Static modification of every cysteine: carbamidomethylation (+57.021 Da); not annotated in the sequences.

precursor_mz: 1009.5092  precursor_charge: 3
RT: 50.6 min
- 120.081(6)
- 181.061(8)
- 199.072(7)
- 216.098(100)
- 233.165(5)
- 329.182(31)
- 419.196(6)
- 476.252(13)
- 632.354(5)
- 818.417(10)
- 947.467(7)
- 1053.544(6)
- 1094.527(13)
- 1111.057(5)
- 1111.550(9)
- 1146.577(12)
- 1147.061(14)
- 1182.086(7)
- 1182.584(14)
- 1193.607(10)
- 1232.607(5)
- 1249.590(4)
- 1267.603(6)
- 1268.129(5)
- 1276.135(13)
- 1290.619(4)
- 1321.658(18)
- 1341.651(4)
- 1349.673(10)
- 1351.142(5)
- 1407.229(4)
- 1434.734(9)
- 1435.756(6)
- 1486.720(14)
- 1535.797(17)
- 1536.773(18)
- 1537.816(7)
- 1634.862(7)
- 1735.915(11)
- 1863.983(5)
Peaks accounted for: y5 632.354, y7 818.417, y8 947.467, y9 1094.527, y10 1193.607, y11 1321.658, y12 1434.734, y13 1535.797, y14 1634.862, y15 1735.915, y16 1863.983, y18(2+) 1053.544, y19(2+) 1111.057, y20(2+) 1146.577, y21(2+) 1182.086, y22(2+) 1232.607, y24(2+) 1349.673, b2 216.098, b3 329.182, b4 476.252, b23(2+) 1276.135, b2-NH3 199.072, b23-NH3(2+) 1267.603, immonium F 120.081, y19(2+) 13C 1111.550, y21(2+) 13C 1182.584
Candidate: SQIFSTAADNQQTVTIQVFEGERPMTK
P(correct): 99%
Theoretical neutral mass: 3025.4815 Da
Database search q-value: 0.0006

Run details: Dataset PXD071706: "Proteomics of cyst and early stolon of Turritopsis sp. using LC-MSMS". Sample details: organism: Turritopsis sp; material: early stolon; treatment: mechanical injury. The sample was digested using trypsin. Run on LTQ Orbitrap, fragmented with HCD.